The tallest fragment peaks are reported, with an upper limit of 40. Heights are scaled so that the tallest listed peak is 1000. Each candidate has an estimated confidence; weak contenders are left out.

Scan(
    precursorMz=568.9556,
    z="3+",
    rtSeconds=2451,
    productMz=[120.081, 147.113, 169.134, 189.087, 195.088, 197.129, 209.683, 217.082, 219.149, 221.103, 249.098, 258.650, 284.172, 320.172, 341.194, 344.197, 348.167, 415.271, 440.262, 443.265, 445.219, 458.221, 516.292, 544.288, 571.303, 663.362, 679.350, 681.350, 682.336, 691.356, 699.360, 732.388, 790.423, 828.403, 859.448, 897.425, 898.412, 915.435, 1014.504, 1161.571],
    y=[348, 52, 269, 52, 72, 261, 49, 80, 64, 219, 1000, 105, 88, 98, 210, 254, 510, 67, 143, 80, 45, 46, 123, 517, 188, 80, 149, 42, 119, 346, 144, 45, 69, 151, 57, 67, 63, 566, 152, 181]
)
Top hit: [Gln->pyro-Glu]-QHVPVFVSEQMVGHK
Match confidence: 99%
Modified residues: cyclisation to pyroglutamate on the N-terminus; Calculated monoisotopic mass: 1703.8454 Da; Explained intensity: 95%; Bonds covered: 13 of 14; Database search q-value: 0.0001; Source protein: Small ribosomal subunit protein uS19 (rpsS, P73316); Order not fixed by the main ion series: Q1-H2
Peak identities: {"120.081": "Imm-F", "147.113": "y(1)", "169.134": "internal VP-28", "189.087": "internal SE-28", "195.088": "internal GH", "197.129": "internal VP", "217.082": "internal SE", "221.103": "a(2)", "249.098": "b(2)", "284.172": "y(2)", "320.172": "a(3)", "341.194": "y(3)", "344.197": "internal PVF", "348.167": "b(3)", "440.262": "y(4)", "443.265": "internal VPVF", "445.219": "b(4)", "458.221": "y(8)(2+)", "516.292": "a(5)", "544.288": "b(5)", "571.303": "y(5)", "663.362": "a(6)", "679.350": "y(12)(2+)", "682.336": "y(6)-17", "691.356": "b(6)", "699.360": "y(6)", "790.423": "b(7)", "828.403": "y(7)", "859.448": "b(8)-18", "897.425": "y(8)-18", "898.412": "y(8)-17", "915.435": "y(8)", "1014.504": "y(9)", "1161.571": "y(10)"}

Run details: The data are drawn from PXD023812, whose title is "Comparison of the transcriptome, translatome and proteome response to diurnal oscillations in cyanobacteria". The sample derives from Synechocystis sp. PCC 6803 substr. GT-I. Recorded for this sample: strain: PCC 6803 substrain GT-I; material: cells; medium: BG-11; setting: turbidostat photobioreactor, artificial day-night light regime, 7% CO2. Protease: trypsin. The instrument was Q Exactive HF, and the fragmentation method was HCD.